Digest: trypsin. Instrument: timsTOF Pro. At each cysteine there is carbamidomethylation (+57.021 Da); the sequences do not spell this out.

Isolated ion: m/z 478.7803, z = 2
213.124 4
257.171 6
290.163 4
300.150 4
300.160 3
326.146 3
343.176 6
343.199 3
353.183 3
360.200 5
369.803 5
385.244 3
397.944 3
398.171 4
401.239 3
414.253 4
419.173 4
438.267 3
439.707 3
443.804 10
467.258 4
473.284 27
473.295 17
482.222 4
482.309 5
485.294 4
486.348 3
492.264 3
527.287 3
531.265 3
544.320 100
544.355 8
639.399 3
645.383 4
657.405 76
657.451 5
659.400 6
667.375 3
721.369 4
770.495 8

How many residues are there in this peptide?
Its length is 9 residues.

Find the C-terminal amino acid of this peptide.
Arginine, written R.

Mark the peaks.
mz,ion
360.20,y3
473.28,y4
544.32,y5
657.41,y6
770.50,y7
343.18,y3-NH3

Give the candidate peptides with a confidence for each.
DALLALANR
Estimated confidence: high

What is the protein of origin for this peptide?
threonine-phosphate decarboxylase (cobC, Q57CK3), residues 150 to 158.

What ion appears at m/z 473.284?
Identity of m/z 473.284: y4 - the last 4 residues (LANR), charge 1+.